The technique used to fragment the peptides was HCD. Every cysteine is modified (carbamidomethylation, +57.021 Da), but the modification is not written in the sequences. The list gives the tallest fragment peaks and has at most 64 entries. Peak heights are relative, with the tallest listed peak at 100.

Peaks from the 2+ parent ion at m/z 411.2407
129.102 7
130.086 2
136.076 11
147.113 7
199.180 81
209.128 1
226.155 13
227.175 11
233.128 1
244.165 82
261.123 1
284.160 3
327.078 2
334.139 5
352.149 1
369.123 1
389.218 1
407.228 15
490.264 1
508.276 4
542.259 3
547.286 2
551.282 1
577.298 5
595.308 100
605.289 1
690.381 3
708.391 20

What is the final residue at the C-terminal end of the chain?
Lysine (K).

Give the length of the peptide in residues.
It contains 7 residues.

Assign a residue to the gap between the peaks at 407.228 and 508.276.
The peaks are 101.048 apart, matching threonine (T) with residue mass 101.048.

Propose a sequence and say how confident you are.
LISTYPK [very high, 99%]

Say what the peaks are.
y5: 595.308
y2: 244.165
a2: 199.180
y6: 708.391
y3: 407.228
y2-H2O: 226.155
b2: 227.175
imm(Y): 136.076
y1: 147.113
y1-H2O: 129.102
internal STY-H2O: 334.139
y5-H2O: 577.298
y4: 508.276
y6-H2O: 690.381
y1-NH3: 130.086
y4-H2O: 490.264
y3-H2O: 389.218
internal YP: 261.123
internal STY: 352.149
internal YP-CO: 233.128

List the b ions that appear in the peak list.
b2.